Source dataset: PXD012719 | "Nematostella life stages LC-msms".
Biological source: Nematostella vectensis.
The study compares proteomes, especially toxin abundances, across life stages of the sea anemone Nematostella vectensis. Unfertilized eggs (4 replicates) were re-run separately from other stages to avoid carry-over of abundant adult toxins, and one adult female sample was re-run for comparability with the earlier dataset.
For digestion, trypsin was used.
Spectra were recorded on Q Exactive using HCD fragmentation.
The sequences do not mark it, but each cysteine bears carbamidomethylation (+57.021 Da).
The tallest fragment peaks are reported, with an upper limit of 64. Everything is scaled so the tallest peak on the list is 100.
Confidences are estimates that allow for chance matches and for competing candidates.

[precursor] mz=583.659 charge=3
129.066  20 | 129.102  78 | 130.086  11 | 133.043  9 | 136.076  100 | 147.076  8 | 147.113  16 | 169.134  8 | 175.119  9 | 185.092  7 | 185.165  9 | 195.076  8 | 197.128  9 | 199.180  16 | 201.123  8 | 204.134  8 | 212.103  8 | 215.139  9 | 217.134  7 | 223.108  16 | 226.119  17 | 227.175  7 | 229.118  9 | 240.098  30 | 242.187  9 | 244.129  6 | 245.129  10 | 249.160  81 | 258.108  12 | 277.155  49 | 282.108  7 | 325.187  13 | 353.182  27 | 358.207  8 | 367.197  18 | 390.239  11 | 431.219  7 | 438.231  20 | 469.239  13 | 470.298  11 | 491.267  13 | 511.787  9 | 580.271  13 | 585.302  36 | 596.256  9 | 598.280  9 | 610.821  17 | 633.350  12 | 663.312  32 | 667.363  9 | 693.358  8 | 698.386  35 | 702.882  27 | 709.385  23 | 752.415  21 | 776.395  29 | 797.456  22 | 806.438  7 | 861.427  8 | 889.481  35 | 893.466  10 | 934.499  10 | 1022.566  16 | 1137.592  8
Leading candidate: EQLLKDPQVIFAGYK 99%
Theoretical neutral mass: 1747.9509 Da
Protein's organism: Nematostella vectensis
Precursor neutral mass: 1747.955 Da
Order not fixed by the main ion series: E1-Q2, P7-Q8, G13-Y14
Annotation:
129.066  20 ? | 129.102  78 y_1-H2O | 130.086  11 y_1-NH3 | 133.043  9 ? | 136.076  100 Y immonium | 147.076  8 y_2-NH3²⁺ | 147.113  16 y_1 | 169.134  8 ? | 175.119  9 ? | 185.092  7 ? | 185.165  9 ? | 195.076  8 ? | 197.128  9 ? | 199.180  16 ? | 201.123  8 ? | 204.134  8 ? | 212.103  8 ? | 215.139  9 ? | 217.134  7 ? | 223.108  16 ? | 226.119  17 ? | 227.175  7 ? | 229.118  9 ? | 240.098  30 b_2-H2O | 242.187  9 ? | 244.129  6 ? | 245.129  10 ? | 249.160  81 ? | 258.108  12 b_2 | 277.155  49 ? | 282.108  7 ? | 325.187  13 internal PQV | 353.182  27 b_3-H2O | 358.207  8 ? | 367.197  18 y_3 | 390.239  11 ? | 431.219  7 ? | 438.231  20 y_4 | 469.239  13 internal KDPQ | 470.298  11 internal LLKD | 491.267  13 ? | 511.787  9 y_9²⁺ | 580.271  13 ? | 585.302  36 y_5 | 596.256  9 ? | 598.280  9 ? | 610.821  17 ? | 633.350  12 y_11²⁺ | 663.312  32 ? | 667.363  9 ? | 693.358  8 ? | 698.386  35 y_6 | 702.882  27 ? | 709.385  23 b_6-H2O | 752.415  21 ? | 776.395  29 ? | 797.456  22 y_7 | 806.438  7 b_7-H2O | 861.427  8 ? | 889.481  35 ? | 893.466  10 ? | 934.499  10 b_8-H2O | 1022.566  16 y_9 | 1137.592  8 y_10